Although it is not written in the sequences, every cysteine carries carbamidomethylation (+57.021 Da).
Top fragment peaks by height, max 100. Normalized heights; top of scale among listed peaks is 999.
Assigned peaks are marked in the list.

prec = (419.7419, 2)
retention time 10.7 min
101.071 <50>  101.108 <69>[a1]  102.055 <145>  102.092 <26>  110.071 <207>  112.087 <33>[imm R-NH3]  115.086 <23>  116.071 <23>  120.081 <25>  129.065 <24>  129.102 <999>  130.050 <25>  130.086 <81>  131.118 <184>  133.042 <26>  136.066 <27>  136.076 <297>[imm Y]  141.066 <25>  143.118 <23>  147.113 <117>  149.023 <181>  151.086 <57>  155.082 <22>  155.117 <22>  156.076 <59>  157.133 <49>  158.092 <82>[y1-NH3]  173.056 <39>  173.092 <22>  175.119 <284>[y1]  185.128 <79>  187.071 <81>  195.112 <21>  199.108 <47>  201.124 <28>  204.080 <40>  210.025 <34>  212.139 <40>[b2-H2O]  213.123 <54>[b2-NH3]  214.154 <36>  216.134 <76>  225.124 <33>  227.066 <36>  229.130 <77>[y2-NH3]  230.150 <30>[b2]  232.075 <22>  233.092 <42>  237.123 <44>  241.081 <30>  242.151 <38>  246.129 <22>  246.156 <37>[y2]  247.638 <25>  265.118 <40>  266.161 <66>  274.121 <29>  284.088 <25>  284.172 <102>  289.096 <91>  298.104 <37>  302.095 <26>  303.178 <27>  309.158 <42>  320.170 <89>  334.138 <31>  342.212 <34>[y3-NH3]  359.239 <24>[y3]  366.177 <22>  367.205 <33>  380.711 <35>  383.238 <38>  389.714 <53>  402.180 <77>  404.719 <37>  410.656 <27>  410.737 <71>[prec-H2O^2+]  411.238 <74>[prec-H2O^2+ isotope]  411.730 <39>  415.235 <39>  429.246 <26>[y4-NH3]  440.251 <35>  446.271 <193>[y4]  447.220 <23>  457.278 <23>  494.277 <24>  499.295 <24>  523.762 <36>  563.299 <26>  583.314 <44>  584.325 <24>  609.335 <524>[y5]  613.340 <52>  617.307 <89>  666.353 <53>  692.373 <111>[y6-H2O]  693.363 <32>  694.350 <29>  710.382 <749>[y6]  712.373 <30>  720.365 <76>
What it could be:
#1 KTYSLAR (very strong, 99%)
PTMs: none; Chemical formula: C37H63N11O11; Precursor mass error: -1.9 ppm; Intensity explained: 37%; Cleavages seen: 6 of 6; From protein: Complement C4-B (LOC106581002, A0A1S3NRS7); Observed mass: 837.469 Da; Order not fixed by the main ion series: none

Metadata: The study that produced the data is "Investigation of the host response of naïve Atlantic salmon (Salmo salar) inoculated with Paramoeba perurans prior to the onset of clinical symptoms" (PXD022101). Organism: Salmo salar. Sample conditions: material: blood serum. Proteins were digested with trypsin. Tandem mass spectra were obtained on Q Exactive by means of HCD fragmentation.